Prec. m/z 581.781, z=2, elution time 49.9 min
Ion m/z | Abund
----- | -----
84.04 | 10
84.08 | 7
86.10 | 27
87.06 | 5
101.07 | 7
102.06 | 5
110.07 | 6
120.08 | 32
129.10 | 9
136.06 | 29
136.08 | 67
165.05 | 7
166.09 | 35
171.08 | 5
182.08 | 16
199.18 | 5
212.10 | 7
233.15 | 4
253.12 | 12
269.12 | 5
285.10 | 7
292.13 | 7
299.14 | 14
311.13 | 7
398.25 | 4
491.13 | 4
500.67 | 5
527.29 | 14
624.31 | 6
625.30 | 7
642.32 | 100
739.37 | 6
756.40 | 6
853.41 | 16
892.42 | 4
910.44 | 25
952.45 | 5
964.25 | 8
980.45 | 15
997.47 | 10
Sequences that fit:
#1 RQLEDPNGSF	99%
Mods: none | Elemental formula: C49H75N15O18 | Monoisotopic mass: 1161.5415 Da | Cleavages seen: 7 of 9 | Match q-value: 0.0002 | Organism: Homo sapiens
Peak labels: 84.04 is imm E-H2O | 86.10 is imm L/I | 87.06 is imm N | 101.07 is imm Q | 102.06 is imm E | 120.08 is imm F | 166.09 is y1 | 212.10 is int(PN) | 253.12 is y2 | 269.12 is int(PNG) | 292.13 is y3-H2O | 398.25 is b3 | 527.29 is b4 | 624.31 is b5-H2O | 625.30 is b5-NH3 | 642.32 is b5 | 739.37 is b6 | 853.41 is b7 | 892.42 is b8-H2O | 910.44 is b8 | 980.45 is b9-NH3 | 997.47 is b9

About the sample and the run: Material from Homo sapiens was analysed. Recorded for this sample: extract: MHC class I immunoprecipitated peptides. Enzyme field: none; sample not digested. Acquired on orbitrap.